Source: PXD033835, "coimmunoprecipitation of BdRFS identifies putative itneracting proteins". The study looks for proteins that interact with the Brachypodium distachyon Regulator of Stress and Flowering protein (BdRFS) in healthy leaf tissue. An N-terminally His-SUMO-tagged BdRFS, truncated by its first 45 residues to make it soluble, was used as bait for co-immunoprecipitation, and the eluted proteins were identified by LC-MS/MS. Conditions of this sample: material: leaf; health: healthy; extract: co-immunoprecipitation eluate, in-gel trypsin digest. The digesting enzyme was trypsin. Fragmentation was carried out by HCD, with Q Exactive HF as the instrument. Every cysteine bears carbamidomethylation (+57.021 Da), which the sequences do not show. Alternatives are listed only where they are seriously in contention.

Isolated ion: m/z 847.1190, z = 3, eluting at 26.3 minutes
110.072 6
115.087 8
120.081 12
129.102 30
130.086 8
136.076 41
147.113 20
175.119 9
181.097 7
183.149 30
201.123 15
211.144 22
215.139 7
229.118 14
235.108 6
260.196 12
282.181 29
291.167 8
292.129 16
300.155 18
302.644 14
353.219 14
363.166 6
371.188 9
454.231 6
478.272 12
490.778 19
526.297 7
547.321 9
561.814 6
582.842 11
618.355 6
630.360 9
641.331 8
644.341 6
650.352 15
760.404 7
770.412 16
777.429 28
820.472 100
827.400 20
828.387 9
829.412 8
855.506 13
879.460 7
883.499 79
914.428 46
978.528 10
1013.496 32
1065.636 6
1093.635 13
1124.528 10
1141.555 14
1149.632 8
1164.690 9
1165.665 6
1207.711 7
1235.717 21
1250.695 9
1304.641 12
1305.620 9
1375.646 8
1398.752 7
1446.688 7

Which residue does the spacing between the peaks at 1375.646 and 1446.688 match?
gap=71.042; residue=alanine (A); residue mass=71.037

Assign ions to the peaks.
{"y1 +K": 147.113, "y2 +I": 260.196, "y4 +SM": 478.272, "y5 +Y": 641.331, "y7 +GE": 827.400, "y8 +S": 914.428, "y9 +V": 1013.496, "y10 +Q": 1141.555, "y12 +AY": 1375.646, "y13 +A": 1446.688, "b7": 770.412, "b8 +L": 883.499, "b9++ +P": 490.778, "b10 +I": 1093.635, "b10++": 547.321, "b11 +A": 1164.690, "b11++": 582.842, "b12 +A": 1235.717, "b12++": 618.355, "b13 +Y": 1398.752, "y1-H2O": 129.102, "y1-NH3": 130.086, "y10-NH3": 1124.528, "a8": 855.506, "a10": 1065.636, "a12": 1207.711, "int LP-CO": 183.149, "int LP": 211.144, "int AY": 235.108, "int ALP": 282.181, "int YQ": 292.129, "int PIAA": 353.219, "int AYQ": 363.166, "int PIAAYQ": 644.341, "Y immonium": 136.076}

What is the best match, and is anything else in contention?
LLRDNSALPIAAYQVSGEYSMIK (99%)

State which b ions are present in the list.
b7, b8, b9, b10, b11, b12 and b13.

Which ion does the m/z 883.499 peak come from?
m/z 883.499 is labelled b8, which refers to the first 8 residues (LLRDNSAL), charge 1+.

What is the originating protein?
Delta-aminolevulinic acid dehydratase (LOC100843029, I1GKA8), residues 357 to 379; it is shared, with other genes numbering 1.

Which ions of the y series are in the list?
y1, y2, y4, y5, y7, y8, y9, y10, y12 and y13.